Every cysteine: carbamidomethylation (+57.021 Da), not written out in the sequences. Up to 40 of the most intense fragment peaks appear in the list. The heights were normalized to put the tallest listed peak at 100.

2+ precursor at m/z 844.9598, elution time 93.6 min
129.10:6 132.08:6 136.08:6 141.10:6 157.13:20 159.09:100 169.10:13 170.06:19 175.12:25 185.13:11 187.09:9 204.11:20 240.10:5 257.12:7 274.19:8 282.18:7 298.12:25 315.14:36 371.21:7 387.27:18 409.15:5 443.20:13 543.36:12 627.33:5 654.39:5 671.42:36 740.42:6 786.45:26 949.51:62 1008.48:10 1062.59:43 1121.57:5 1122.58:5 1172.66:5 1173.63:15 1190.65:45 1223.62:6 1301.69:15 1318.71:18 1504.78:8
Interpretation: AIWQQLYDQGVLVR
Confidence: 99%
Close rivals: -
Formula: C78H121N21O21 | Precursor error: +0.3 ppm | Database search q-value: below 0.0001 | Neutral mass: 1687.905 Da
Peak assignments:
129.10 6 ?
132.08 6 ?
136.08 6 immonium Y
141.10 6 ?
157.13 20 a2
159.09 100 immonium W
169.10 13 ?
170.06 19 ?
175.12 25 y1
185.13 11 b2
187.09 9 ?
204.11 20 ?
240.10 5 ?
257.12 7 int. QQ
274.19 8 y2
282.18 7 ?
298.12 25 ?
315.14 36 int. WQ
371.21 7 b3
387.27 18 y3
409.15 5 ?
443.20 13 int. WQQ
543.36 12 y5
627.33 5 b5
654.39 5 y6-NH3
671.42 36 y6
740.42 6 b6
786.45 26 y7
949.51 62 y8
1008.48 10 ?
1062.59 43 y9
1121.57 5 ?
1122.58 5 ?
1172.66 5 y10-H2O
1173.63 15 y10-NH3
1190.65 45 y10
1223.62 6 ?
1301.69 15 y11-NH3
1318.71 18 y11
1504.78 8 y12

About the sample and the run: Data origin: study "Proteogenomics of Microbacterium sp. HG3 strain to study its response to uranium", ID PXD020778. Derived from Microbacterium sp. Sample details: strain: HG3. Protein digestion was performed with trypsin. MS/MS acquired on Q Exactive HF.